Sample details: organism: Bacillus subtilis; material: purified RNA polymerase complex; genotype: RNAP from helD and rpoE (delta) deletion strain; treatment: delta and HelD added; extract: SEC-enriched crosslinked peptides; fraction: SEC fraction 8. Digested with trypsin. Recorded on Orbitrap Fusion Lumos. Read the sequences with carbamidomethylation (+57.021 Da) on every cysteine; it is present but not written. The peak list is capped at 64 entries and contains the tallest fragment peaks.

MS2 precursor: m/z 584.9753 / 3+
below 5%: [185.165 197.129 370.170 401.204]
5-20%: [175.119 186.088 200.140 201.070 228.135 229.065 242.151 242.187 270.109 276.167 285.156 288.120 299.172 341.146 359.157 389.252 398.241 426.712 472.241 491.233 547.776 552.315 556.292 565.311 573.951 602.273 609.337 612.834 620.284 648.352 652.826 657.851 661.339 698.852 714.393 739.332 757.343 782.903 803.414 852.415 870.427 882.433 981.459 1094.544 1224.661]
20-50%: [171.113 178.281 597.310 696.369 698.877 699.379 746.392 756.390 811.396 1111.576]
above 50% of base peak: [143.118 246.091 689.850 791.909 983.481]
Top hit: GLADTALKTADSGYLTR
Probability correct: 0.99
Modified residues: none
Elemental formula: C75H125N21O27
Calculated monoisotopic mass: 1751.9054 Da
Intensity explained: 57%
Cleavages seen: 15 of 16
Measured neutral mass: 1751.904 Da
Order not fixed by the main ion series: G1-L2
Explained peaks:
ion	m/z
a2	143.118
y15^2+	791.909
y9	983.481
b2	171.113
y14^2+	756.390
y6	696.369
y13^2+ isotope	699.379
y7	811.396
y10	1111.576
y13^2+	698.877
y15-H2O^2+	782.903
y10^2+	556.292
y8	882.433
y3	389.252
y11^2+	612.834
y10-NH3^2+	547.776
y5	609.337
b3	242.151
int ADT	288.120
y12^2+	648.352
y1	175.119
y4	552.315
int ADT-H2O	270.109
int ADTA	359.157
int LK	242.187
y10-NH3	1094.544
y2	276.167
y11	1224.661
int LADT	401.204